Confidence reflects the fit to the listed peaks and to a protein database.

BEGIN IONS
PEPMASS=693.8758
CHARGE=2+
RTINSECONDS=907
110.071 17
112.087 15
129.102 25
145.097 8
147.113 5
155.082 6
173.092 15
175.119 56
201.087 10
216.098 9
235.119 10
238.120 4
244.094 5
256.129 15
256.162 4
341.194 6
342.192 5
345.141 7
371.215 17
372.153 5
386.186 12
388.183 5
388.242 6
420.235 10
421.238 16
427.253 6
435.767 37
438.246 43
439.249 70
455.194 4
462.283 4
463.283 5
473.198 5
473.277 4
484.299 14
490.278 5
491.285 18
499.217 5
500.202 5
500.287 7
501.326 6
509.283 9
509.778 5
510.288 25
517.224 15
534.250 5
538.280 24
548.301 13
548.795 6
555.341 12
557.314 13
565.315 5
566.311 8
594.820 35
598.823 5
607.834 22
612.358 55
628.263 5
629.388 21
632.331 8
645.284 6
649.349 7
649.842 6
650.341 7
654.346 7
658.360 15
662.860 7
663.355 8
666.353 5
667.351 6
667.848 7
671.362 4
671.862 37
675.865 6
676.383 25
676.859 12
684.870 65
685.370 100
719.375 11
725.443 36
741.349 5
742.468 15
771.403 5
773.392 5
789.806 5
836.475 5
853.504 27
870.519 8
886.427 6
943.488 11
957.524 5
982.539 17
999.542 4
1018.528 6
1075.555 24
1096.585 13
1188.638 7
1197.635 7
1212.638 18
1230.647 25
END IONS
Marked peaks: 112.087 -> R-17 immonium | 145.097 -> a2 | 155.082 -> b2-18 | 173.092 -> b2 | 175.119 -> y1 | 216.098 -> int TN | 244.094 -> int NE | 256.129 -> b3-18 | 345.141 -> int TNE | 371.215 -> y3-17 | 372.153 -> int NEQ | 388.183 -> b4 | 388.242 -> y3 | 427.253 -> y8-17^2 | 435.767 -> y8^2 | 473.198 -> int TNEQ | 484.299 -> y4-17 | 491.285 -> y9-18^2 | 499.217 -> b5-18 | 500.202 -> b5-17 | 500.287 -> y9^2 | 501.326 -> y4 | 517.224 -> b5 | 548.301 -> y10-18^2 | 548.795 -> y10-17^2 | 555.341 -> y5-17 | 557.314 -> y10^2 | 598.823 -> y11-18^2 | 607.834 -> y11^2 | 612.358 -> y6-17 | 628.263 -> b6-17 | 629.388 -> y6 | 645.284 -> b6 | 649.349 -> y12-18^2 | 649.842 -> y12-17^2 | 650.341 -> y12-17^2 iso1 | 658.360 -> y12^2 | 684.870 -> prec-18^2 | 685.370 -> prec-17^2 | 725.443 -> y7-17 | 741.349 -> b7-17 | 742.468 -> y7 | 853.504 -> y8-17 | 870.519 -> y8 | 886.427 -> b9 | 982.539 -> y9-17 | 1096.585 -> y10-17 | 1197.635 -> y11-17 | 1212.638 -> b12
Putative peptide: ATTNEQLGALGRR
Conf.: high
Other possibilities: none close
Modifications: none; Chemical formula: C56H99N21O20; Calculated mass: 1385.7375 Da; Error: -0.3 ppm; Backbone bonds with an ion: 10 of 12; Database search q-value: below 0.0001; From protein: 2-C-methyl-D-erythritol 2,4-cyclodiphosphate synthase (ispF, B2URI3); Position in protein: 137-149; Protein's organism: Akkermansia muciniphila

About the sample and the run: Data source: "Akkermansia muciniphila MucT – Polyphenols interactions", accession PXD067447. Material from Akkermansia muciniphila ATCC BAA-835 was analysed. Proteolysis: trypsin. Acquisition: HCD on Orbitrap Exploris 480.